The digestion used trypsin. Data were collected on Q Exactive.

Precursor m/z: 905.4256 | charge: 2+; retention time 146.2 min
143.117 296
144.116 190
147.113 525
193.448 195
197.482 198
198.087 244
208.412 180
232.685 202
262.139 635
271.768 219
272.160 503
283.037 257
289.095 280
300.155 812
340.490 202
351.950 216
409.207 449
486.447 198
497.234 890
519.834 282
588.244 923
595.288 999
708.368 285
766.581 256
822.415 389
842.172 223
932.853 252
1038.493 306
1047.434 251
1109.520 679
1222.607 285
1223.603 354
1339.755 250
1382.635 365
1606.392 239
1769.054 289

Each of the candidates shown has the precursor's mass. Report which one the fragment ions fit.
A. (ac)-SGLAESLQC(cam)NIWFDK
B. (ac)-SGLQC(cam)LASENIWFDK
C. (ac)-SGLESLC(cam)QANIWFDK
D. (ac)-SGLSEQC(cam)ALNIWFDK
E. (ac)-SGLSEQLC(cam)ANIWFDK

Choice B ((ac)-SGLQC(cam)LASENIWFDK). How many b and y ions match? 8 for A, 12 for B, 7 for C, 7 for D and 7 for E.

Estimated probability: 99%
Fragment annotation: y1 = 147.113; y2 = 262.139; a3 = 272.160; int QC(cam) = 289.095; b3 = 300.155; y3 = 409.207; b5 = 588.244; y4 = 595.288; y5 = 708.368; y6 = 822.415; y8 = 1038.493; y9 = 1109.520; y10 = 1222.607; y10 iso1 = 1223.603; y11 = 1382.635